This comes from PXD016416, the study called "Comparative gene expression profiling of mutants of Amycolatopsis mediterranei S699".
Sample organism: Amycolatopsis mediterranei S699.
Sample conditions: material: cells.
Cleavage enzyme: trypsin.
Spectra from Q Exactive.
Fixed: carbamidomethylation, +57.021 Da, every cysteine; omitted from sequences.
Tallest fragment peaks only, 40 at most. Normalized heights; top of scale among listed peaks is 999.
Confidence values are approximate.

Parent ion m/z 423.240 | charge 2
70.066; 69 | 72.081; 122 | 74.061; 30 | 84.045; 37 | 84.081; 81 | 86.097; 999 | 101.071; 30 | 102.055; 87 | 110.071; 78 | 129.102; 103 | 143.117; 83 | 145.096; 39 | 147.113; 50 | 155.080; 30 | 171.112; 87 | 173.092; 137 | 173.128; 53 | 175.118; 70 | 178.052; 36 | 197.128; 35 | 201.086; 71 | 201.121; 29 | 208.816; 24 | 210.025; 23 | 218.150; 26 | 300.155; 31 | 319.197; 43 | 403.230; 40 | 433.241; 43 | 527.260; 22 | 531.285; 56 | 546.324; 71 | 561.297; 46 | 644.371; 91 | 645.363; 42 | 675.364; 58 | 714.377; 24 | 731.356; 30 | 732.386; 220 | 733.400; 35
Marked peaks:
y1 +K	147.113
y2 +A	218.150
y3 +T	319.197
y4 +N	433.241
y5 +L	546.324
y6 +E	675.364
y7 +G	732.386
b2 +LG	171.112
b3 +E	300.155
y1-18	129.102
y2-17	201.121
y7-18	714.377
a2	143.117
TA-28 internal	145.096
TA-18 internal	155.080
TA internal	173.092
imm T	74.061
imm E-18	84.045
imm K-17	84.081
imm L/I	86.097
imm E	102.055
Interpretation: LGELNTAK
Certainty: 99%
Mods: none
Molecular formula: C36H64N10O13
Theoretical neutral mass: 844.4654 Da
Share of listed intensity explained: 70%
Bond coverage: 7 of 7
From protein: Secreted protein (RAM_32590, A0A9R0P2G2)
Taxon: Amycolatopsis mediterranei